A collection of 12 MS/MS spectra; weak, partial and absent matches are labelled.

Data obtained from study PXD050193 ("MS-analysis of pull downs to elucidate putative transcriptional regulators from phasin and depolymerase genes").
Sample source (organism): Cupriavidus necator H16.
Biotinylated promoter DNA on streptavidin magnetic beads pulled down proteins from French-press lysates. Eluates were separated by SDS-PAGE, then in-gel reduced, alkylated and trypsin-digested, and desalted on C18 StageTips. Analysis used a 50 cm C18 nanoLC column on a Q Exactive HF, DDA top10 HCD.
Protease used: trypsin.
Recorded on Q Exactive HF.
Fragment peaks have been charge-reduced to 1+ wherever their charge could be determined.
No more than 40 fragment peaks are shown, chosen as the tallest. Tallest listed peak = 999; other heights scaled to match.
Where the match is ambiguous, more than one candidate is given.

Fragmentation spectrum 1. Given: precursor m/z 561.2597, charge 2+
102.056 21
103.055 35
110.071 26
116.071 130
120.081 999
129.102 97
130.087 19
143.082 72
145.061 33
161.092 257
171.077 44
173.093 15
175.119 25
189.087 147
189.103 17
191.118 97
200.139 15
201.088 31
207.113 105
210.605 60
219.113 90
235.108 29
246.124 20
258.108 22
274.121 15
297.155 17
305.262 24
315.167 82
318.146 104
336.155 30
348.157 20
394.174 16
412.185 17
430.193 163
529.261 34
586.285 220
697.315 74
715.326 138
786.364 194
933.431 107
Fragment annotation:
y3: 315.167
y4: 430.193
y5: 529.261
y6: 586.285
y7: 715.326
y8: 786.364
y9: 933.431
b2: 189.087
b3: 336.155
y1-H2O: 129.102
y1-NH3: 130.087
y2-H2O: 200.139
y3-H2O: 297.155
y4-H2O: 412.185
y7-H2O: 697.315
b2-H2O: 171.077
b3-H2O: 318.146
a2: 161.092
int. AE-CO: 173.093
int. FA-CO: 191.118
int. AE: 201.088
int. SF-CO: 207.113
int. FA: 219.113
int. SF: 235.108
int. AEG: 258.108
int. FAE: 348.157
imm E: 102.056
imm F: 120.081
Rank 1: TSFAEGVDN(-17.03)AK
Certainty: 0.75

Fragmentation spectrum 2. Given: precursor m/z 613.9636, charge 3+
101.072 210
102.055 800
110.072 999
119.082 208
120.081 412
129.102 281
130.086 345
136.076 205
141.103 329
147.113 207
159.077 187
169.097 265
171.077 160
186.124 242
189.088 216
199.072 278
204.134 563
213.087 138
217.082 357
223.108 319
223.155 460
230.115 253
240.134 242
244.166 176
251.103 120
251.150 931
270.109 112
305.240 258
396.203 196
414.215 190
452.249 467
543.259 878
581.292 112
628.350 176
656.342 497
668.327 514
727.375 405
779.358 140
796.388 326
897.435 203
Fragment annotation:
y1: 147.113
y4: 581.292
y5: 668.327
y6: 796.388
y7: 897.435
b2: 251.150
b3: 414.215
b4: 543.259
b5: 656.342
b6: 727.375
y1-H2O: 129.102
y1-NH3: 130.086
y6-NH3: 779.358
b3-H2O: 396.203
a2: 223.155
a5: 628.350
int. AS: 159.077
int. SE-CO: 189.088
int. SE-H2O: 199.072
int. SE: 217.082
int. TQ: 230.115
imm Q: 101.072
imm E: 102.055
imm H: 110.072
imm F: 120.081
imm Y: 136.076
Rank 1: HLYEIASETQSE(+57.02)FTK
Certainty: 0.30
Other contenders: HLYEIASETQSEFTK(+57.02), probability 0.10

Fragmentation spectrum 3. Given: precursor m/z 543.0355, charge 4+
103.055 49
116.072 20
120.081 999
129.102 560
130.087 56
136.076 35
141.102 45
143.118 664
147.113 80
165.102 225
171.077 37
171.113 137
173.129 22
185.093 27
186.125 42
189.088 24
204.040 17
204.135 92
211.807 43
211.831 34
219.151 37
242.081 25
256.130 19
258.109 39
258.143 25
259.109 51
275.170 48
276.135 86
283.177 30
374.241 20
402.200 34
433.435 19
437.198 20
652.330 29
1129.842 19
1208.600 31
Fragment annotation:
y1: 147.113
y2: 204.135
y3: 275.170
y4: 374.241
y6: 652.330
b2: 171.113
y1-H2O: 129.102
y1-NH3: 130.087
y2-H2O: 186.125
y3-NH3: 258.143
a2: 143.118
int. ST-H2O: 171.077
int. ST: 189.088
int. GTP: 256.130
int. FQ: 276.135
int. PGK: 283.177
int. KN(+0.98)GT: 402.200
imm F: 120.081
imm Y: 136.076
Rank 1: AVFQSTSIKN(+0.98)GTPGKYDVAGK
Certainty: 0.85
Other contenders: AVFQ(+0.98)STSIKNGTPGKYDVAGK, probability 0.05
Mods: deamidation on N10
Residues the ladder does not order: A1-V2, F3-K15, Y16-D17

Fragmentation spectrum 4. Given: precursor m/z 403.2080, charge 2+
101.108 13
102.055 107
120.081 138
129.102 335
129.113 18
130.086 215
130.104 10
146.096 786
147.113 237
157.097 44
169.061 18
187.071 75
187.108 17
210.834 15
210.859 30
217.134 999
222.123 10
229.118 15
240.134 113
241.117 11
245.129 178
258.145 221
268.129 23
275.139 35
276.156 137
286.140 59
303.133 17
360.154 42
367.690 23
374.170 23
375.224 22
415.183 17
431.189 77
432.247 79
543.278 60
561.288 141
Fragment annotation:
y1: 147.113
y2: 276.156
y3: 375.224
y4: 432.247
y5: 561.288
b2: 245.129
b3: 374.170
b4: 431.189
y1-H2O: 129.102
y1-NH3: 130.086
y2-H2O: 258.145
y5-H2O: 543.278
a2: 217.134
int. GV: 157.097
int. EG-H2O: 169.061
int. EG: 187.071
int. VE: 229.118
int. EGV-H2O: 268.129
int. EGV: 286.140
int. EGVE: 415.183
imm K: 101.108
imm E: 102.055
imm F: 120.081
y1-H2O iso1: 130.104
Rank 1: (+26.02)-AFEGVEK
Certainty: 0.85
Mods: an acetaldehyde adduct on the N-terminus
Residues the ladder does not order: A1-F2

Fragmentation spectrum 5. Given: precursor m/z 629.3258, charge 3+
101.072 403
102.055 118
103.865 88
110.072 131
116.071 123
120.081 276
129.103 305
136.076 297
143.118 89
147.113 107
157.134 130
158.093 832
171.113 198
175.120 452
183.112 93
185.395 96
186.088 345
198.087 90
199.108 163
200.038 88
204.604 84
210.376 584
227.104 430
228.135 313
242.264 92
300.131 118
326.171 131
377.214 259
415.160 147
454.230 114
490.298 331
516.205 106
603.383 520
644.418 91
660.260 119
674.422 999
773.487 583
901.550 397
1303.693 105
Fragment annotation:
y1: 175.120
y3: 377.214
y4: 490.298
y5: 603.383
y6: 674.422
y7: 773.487
y8: 901.550
b2: 186.088
b3: 300.131
b4: 415.160
b5: 516.205
b7: 660.260
a2: 158.093
int. VA-CO: 143.118
int. VA: 171.113
int. PE-CO: 199.108
int. PE: 227.104
int. VQ: 228.135
int. PEV: 326.171
int. PEVQ: 454.230
imm Q: 101.072
imm E: 102.055
Rank 1: (+57.02)-GANDTGSPEVQVALLTTR
Certainty: 0.75

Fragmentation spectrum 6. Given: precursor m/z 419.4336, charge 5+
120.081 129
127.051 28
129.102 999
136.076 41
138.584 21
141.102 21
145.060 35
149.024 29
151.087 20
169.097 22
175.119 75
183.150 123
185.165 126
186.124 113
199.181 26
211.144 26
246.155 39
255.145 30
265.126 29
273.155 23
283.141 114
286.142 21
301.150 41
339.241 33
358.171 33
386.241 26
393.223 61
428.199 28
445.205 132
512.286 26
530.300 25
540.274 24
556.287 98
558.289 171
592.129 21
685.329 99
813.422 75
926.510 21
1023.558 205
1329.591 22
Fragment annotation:
y1: 175.119
y2: 246.155
y3: 393.223
y4: 556.287
y5: 685.329
y6: 813.422
y7: 926.510
y8: 1023.558
y8 2+: 512.286
b2: 145.060
b3: 273.155
b5: 445.205
b6: 558.289
b2-H2O: 127.051
b3-H2O: 255.145
b6-H2O: 540.274
int. PI-CO: 183.150
int. GK: 186.124
int. PI: 211.144
int. KGD: 301.150
int. KPI: 339.241
int. GKGD: 358.171
imm F: 120.081
imm Y: 136.076
Rank 1: SGKGDIIVN(+0.98)GKPIKEYFAR
Certainty: 0.90
Mods: deamidation on N9
Residues the ladder does not order: S1-G2, G4-D5, I7-K11

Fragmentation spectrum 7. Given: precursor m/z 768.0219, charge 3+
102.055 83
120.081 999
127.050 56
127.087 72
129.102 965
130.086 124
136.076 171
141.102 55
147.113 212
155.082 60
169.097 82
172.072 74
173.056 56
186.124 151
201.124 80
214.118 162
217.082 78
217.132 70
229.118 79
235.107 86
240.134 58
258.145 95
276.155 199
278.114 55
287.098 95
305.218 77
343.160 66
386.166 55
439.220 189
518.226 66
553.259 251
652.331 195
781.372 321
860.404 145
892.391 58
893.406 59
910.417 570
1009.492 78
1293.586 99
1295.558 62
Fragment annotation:
y1: 147.113
y2: 276.155
y3: 439.220
y4: 553.259
y5: 652.331
y6: 781.372
y7: 910.417
y8: 1009.492
y11: 1295.558
b8: 860.404
b12: 1293.586
y1-H2O: 129.102
y1-NH3: 130.086
y2-H2O: 258.145
b5-H2O 2+: 240.134
int. GP-CO: 127.087
int. GP: 155.082
int. GN: 172.072
int. DG: 173.056
int. NV-CO: 186.124
int. VE-CO: 201.124
int. NV: 214.118
int. TD: 217.082
int. VE: 229.118
int. NY: 278.114
int. N(+0.98)GN: 287.098
int. NVE: 343.160
int. N(+0.98)GNV: 386.166
imm E: 102.055
imm F: 120.081
imm Y: 136.076
Rank 1: VKDGPFTDFN(+0.98)GNVEEVNYEK
Certainty: 0.90
Other contenders: VKDGPFTDFNGN(+0.98)VEEVNYEK, probability 0.10
Mods: deamidation on N10
Residues the ladder does not order: V1-D8, N10-N12

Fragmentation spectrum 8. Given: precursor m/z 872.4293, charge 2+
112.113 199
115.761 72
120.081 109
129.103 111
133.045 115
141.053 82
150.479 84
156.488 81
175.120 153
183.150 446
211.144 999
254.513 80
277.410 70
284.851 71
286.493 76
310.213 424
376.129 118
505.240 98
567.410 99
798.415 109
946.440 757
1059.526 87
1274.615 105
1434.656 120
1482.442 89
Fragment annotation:
y1: 175.120
y5: 505.240
y9: 946.440
y10: 1059.526
y12: 1274.615
y13: 1434.656
b2: 211.144
b3: 310.213
b7: 798.415
a1: 112.113
a2: 183.150
int. C(+57.02)TN: 376.129
imm C(cam): 133.045
Rank 1: (+26.02)-LAVC(+57.02)TNLPC(+57.02)ALSGGER
Certainty: 0.40

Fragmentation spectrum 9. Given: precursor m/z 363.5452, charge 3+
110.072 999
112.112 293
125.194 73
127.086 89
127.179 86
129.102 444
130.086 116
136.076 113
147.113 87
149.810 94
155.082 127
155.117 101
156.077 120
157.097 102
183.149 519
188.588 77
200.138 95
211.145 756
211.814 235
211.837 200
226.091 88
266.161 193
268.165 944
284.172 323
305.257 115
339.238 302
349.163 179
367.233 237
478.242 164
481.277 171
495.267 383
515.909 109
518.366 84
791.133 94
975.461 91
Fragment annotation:
y1: 147.113
y2: 284.172
y4: 495.267
b2: 211.145
b3: 268.165
b4: 367.233
b5: 481.277
y1-H2O: 129.102
y1-NH3: 130.086
y2-H2O: 266.161
y4-NH3: 478.242
a1: 112.112
a2: 183.149
a4: 339.238
int. GV: 157.097
int. PNH: 349.163
imm H: 110.072
Rank 1: (+26.02)-IAGVNIPNHK
Certainty: 0.90
Mods: an acetaldehyde adduct on the N-terminus
Residues the ladder does not order: I1-A2, P7-N8

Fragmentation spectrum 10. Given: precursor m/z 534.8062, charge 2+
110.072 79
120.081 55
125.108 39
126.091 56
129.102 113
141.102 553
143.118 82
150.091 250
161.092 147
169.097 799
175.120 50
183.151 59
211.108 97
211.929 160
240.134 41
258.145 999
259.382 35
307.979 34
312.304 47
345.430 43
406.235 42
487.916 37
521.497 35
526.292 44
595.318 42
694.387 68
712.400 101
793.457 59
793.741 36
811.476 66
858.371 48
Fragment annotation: -
Rank 1: unidentified

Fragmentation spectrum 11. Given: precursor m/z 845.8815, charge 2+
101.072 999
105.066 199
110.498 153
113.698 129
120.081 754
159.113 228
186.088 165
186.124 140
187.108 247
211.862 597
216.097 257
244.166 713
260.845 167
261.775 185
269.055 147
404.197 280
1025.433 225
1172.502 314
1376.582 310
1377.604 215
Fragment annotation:
y2: 244.166
y3: 404.197
y8: 1025.433
y9: 1172.502
y11: 1376.582
b2: 187.108
a2: 159.113
int. QG: 186.088
int. SQ: 216.097
imm Q: 101.072
imm F: 120.081
Rank 1: VSQGFFTM(+31.99)QQTC(+57.02)PK
Certainty: 0.40

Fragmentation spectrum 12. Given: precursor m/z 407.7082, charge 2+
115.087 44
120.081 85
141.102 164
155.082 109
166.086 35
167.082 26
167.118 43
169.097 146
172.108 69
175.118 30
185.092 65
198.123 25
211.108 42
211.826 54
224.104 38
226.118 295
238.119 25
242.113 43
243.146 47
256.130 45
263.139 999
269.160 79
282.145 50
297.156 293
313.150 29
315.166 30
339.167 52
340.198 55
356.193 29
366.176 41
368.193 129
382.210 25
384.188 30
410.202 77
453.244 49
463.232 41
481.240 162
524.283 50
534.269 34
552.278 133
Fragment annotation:
y1: 166.086
y2: 263.139
b2: 169.097
b3: 256.130
b5: 410.202
b6: 481.240
b7: 552.278
b3-H2O: 238.119
b6-H2O: 463.232
b7-H2O: 534.269
a2: 141.102
a5: 382.210
a6: 453.244
a7: 524.283
int. PG: 155.082
int. PS-H2O: 167.082
int. PS: 185.092
int. SPG-H2O: 224.104
int. PGA: 226.118
int. SPG: 242.113
int. PSP: 282.145
int. PGAA: 297.156
int. SPGA: 313.150
int. PSPG: 339.167
imm F: 120.081
Rank 1: APSPGAAPF
Certainty: 0.99
Mods: none
Residues the ladder does not order: A1-P2, P4-G5